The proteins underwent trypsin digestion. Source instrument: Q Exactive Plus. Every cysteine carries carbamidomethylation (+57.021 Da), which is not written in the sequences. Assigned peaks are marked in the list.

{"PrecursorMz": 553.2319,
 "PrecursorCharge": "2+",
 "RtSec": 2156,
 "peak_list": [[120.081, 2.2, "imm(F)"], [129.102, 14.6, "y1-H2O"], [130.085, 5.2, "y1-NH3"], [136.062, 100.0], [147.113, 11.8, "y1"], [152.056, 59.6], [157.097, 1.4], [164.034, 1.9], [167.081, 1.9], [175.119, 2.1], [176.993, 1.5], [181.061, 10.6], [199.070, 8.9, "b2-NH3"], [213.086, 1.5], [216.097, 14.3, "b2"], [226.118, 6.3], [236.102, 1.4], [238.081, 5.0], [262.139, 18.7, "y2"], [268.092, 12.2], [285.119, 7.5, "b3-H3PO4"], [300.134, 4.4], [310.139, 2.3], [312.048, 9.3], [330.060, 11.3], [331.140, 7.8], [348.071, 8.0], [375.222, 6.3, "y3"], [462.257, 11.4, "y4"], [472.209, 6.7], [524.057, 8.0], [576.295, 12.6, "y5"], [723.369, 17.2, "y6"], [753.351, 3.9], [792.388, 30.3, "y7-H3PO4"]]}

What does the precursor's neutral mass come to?
The m/z less the proton mass (1.00728), all multiplied by 2, is 1104.449 Da.

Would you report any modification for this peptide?
Yes, it carries phosphorylation on S3.

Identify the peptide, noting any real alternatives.
SQS[+79.9663]FNSIDK
Confidence in the match: 0.99